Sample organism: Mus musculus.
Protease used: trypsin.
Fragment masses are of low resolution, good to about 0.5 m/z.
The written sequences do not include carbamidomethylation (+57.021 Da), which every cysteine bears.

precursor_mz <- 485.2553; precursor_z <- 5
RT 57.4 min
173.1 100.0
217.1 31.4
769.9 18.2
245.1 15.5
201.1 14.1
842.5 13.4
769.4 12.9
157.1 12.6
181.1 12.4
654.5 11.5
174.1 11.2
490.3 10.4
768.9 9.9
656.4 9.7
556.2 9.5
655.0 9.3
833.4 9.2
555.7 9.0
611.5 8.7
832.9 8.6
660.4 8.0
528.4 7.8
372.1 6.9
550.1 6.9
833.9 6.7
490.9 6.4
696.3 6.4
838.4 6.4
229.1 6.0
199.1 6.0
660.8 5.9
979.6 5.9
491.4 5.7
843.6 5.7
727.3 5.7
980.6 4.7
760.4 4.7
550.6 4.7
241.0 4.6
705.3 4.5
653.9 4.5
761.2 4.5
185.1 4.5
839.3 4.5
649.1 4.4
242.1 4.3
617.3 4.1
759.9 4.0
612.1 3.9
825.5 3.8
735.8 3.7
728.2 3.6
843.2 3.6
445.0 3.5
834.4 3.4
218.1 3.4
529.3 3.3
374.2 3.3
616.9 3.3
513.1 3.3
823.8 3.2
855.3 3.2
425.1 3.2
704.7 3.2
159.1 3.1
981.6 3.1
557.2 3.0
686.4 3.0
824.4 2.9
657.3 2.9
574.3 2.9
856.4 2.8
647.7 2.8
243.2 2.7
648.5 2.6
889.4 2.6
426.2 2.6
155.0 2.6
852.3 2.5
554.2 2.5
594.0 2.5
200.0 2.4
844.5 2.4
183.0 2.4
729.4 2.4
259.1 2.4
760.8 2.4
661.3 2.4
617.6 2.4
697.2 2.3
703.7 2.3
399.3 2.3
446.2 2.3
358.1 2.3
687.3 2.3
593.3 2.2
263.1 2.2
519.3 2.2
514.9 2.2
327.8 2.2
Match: SLDEEAIKENNSIHWKRPQK
Conf.: secure, 99%
Competing matches: none found
Theoretical neutral mass: 2421.2401 Da | Matched intensity: 35% | Cleavages seen: 9 of 19 | Neutral mass: 2421.240 Da | Order not shown by the fragments: S1-L2, D3-E5, A6-I7, E9-I13, P18-K20
Fragment assignments: [(173.1, "a_2"), (201.1, "b_2"), (842.5, "y_6"), (490.3, "y_7²⁺"), (768.9, "y_12²⁺"), (656.4, "y_5"), (556.2, "b_5-H2O or b_10-H2O²⁺"), (833.4, "y_13²⁺"), (555.7, "y_13³⁺"), (528.4, "y_4"), (372.1, "y_3"), (979.6, "y_7"), (529.3, "y_4 iso1"), (159.1, "Imm-W"), (657.3, "y_5 iso1"), (574.3, "b_5"), (183.0, "b_2-H2O")]